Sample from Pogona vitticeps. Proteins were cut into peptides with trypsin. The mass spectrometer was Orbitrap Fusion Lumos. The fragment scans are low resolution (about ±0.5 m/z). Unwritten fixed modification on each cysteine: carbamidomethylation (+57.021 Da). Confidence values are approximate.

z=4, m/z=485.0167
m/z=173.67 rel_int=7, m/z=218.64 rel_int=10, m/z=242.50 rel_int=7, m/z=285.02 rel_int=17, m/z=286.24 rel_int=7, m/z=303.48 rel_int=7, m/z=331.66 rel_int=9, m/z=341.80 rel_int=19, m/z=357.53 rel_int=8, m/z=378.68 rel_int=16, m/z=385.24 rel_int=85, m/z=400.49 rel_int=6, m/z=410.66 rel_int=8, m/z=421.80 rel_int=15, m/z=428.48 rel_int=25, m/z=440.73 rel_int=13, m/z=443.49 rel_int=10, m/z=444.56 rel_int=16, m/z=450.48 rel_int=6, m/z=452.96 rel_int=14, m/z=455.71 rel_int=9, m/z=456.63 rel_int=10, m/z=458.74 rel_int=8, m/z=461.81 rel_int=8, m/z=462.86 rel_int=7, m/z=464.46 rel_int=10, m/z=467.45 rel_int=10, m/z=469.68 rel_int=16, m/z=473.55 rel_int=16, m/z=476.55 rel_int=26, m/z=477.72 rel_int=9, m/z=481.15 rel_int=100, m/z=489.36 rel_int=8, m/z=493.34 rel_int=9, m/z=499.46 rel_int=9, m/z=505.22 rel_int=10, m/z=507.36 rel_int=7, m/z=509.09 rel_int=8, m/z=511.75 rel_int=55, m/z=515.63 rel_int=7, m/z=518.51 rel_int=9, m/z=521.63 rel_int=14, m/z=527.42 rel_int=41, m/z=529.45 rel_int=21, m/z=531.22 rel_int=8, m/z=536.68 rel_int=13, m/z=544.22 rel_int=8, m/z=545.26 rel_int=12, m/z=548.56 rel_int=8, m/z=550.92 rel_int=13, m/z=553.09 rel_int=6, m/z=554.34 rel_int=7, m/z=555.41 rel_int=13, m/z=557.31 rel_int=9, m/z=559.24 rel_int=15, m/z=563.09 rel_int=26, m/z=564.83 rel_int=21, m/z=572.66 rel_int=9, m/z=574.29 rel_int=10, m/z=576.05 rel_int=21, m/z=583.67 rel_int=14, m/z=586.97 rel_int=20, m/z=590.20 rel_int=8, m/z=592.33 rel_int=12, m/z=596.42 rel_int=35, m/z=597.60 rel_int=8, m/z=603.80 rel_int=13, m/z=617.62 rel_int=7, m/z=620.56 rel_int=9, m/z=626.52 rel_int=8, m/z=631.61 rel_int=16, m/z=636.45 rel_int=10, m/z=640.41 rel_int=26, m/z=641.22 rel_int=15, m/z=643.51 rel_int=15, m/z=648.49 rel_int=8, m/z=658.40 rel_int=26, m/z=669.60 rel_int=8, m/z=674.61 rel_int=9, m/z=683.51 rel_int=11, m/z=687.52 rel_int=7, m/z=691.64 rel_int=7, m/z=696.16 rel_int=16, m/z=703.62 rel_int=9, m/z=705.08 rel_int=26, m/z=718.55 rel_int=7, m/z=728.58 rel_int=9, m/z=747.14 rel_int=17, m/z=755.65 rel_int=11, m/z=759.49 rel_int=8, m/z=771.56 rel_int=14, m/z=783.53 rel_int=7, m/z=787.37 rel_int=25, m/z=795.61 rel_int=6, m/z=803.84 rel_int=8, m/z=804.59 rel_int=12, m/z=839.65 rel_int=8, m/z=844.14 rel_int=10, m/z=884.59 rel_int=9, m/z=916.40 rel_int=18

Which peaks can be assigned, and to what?
511.75 y9^2; 527.42 b9^2; 640.41 b6-18 or y11^2; 658.40 b6; 705.08 y12^2; 428.48 b4; 787.37 b7; 576.05 y10^2; 529.45 b5; 916.40 b8; 444.56 y4; 643.51 y6; 771.56 y7; 755.65 y13^2; 683.51 b12^2; 572.66 y5; 884.59 y8; 458.74 b8^2; 626.52 y6-17

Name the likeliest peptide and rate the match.
* ERAATEEEHLKAQLLAK (secure, 99%)

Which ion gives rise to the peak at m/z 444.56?
The m/z 444.56 peak is y4, meaning the last 4 residues (LLAK), charge 1+.